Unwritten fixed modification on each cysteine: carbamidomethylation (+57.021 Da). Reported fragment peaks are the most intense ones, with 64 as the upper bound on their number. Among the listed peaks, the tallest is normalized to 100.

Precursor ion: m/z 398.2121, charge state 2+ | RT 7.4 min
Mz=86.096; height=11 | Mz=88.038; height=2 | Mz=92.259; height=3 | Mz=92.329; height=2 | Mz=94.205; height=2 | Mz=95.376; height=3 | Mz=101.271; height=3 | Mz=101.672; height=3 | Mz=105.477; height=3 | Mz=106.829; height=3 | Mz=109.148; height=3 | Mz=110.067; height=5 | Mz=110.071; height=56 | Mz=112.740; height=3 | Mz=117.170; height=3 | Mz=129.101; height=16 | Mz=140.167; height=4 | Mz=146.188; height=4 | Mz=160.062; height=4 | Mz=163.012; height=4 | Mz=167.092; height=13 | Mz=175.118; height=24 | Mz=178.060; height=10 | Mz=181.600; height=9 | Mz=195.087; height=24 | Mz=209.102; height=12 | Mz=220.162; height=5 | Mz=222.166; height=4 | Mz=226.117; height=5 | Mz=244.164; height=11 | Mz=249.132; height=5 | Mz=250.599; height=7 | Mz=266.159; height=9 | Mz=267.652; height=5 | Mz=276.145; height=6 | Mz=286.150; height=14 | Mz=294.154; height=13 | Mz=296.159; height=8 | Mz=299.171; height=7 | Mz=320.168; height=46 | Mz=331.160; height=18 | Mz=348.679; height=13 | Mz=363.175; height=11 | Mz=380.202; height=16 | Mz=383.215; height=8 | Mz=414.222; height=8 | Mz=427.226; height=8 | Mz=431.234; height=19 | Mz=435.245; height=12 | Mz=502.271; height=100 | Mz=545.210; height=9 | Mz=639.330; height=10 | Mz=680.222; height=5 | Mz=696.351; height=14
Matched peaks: y(1) +R 175.118; y(3) +QQ 431.234; y(4) +A 502.271; y(5) +H 639.330; y(5)^2 320.168; y(6) +G 696.351; y(6)^2 348.679; b(3) +VGH 294.154; y(2)-NH3 286.150; b(3)-H2O 276.145; a(2) 129.101; a(3) 266.159; internal GH-CO 167.092; internal GH 195.087; internal HA 209.102; Imm-H 110.071
Shortlist:
1) VGHAQQR (secure)
Mods: none
Molecular formula: C32H54N14O10
Cleavages seen: 5 of 6
Observed mass: 794.410 Da
Termini: one end was not made by the enzyme
Residues the ladder does not order: none

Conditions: Peptides were produced with trypsin as the protease. Spectra were acquired by HCD fragmentation; the instrument was Orbitrap Fusion Lumos.